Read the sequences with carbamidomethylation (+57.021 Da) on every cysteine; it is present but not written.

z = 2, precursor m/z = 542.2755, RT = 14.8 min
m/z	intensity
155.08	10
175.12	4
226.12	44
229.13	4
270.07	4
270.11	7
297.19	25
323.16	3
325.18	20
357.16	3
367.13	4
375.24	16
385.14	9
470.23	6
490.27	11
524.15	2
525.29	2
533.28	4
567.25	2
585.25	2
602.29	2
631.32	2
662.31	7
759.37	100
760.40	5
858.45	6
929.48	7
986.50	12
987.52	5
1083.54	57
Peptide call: PGAVPGDDLSR
How sure: 0.99
Monoisotopic mass: 1082.5356 Da; Backbone bonds with an ion: 8 of 10; Residues whose order the peaks leave open: G6-D7, L9-S10
Fragment assignments: b2 at 155.08; y1 at 175.12; b3 at 226.12; int PGD at 270.11; a4 at 297.19; b4 at 325.18; y3 at 375.24; int PGDD at 385.14; y4 at 490.27; int PGDDLS at 585.25; y6 at 662.31; y7 at 759.37; y8 at 858.45; y9 at 929.48; y10 at 986.50

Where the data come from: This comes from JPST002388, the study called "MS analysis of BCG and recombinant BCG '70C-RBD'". Recorded for this sample: organism: Mycobacterium bovis BCG; medium: Sauton medium; extract: SDS-PAGE gel band, in-gel trypsin digest. Proteins were digested with trypsin. Analysis was carried out on TripleTOF 5600.